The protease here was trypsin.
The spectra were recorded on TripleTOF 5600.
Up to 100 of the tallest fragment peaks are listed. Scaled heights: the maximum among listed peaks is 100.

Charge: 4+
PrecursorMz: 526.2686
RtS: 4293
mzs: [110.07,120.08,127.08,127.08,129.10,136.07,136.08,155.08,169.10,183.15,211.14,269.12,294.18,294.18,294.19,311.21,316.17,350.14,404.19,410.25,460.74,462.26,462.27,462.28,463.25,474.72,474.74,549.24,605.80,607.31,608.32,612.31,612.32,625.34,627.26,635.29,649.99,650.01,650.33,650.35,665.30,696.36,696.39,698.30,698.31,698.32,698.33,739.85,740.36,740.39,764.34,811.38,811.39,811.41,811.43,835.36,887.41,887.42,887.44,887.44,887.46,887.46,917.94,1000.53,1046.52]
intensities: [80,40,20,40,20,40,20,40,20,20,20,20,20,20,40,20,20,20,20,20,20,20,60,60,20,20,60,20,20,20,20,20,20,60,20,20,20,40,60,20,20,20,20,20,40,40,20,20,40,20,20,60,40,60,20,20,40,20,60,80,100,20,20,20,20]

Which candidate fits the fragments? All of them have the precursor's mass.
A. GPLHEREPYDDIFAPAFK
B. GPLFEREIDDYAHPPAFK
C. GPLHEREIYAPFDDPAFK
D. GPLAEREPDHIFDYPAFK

It's D: GPLAEREPDHIFDYPAFK.

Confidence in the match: near certain
Fragment matches: Imm-F (120.08), a2 (127.08), Imm-Y (136.08), y2 (294.18), internal PAF (316.17), y4 (462.27), b9-17^2+ (474.72), b6-17 (607.31), b11^2+ (608.32), y5 (625.34), y16^3+ (649.99), y12^2+ (739.85), y6 (740.36), y7 (887.44), y15^2+ (917.94), y8 (1000.53)